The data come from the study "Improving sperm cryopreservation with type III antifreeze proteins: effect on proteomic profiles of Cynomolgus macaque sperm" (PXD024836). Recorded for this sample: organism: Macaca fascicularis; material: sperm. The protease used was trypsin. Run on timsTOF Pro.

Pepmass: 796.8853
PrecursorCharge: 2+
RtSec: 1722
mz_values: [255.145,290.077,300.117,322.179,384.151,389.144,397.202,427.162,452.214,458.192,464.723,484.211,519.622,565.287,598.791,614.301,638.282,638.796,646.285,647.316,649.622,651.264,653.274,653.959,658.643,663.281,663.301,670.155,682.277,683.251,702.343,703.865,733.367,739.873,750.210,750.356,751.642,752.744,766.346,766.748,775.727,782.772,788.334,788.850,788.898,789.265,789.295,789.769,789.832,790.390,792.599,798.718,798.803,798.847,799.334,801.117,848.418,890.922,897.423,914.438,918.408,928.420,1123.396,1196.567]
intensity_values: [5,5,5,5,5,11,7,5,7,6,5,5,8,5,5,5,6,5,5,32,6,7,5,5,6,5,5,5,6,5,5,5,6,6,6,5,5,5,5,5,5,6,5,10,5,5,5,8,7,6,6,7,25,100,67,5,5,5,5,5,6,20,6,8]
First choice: ADLPPANPDHIGGYR - leaning
Observed mass: 1591.756 Da
What each peak is: 397.20 b4, 452.21 y4, 565.29 b6, 598.79 y11^2+, 638.80 y12-NH3^2+, 647.32 y12^2+, 703.87 y13^2+, 897.42 y8-NH3, 914.44 y8, 1196.57 y11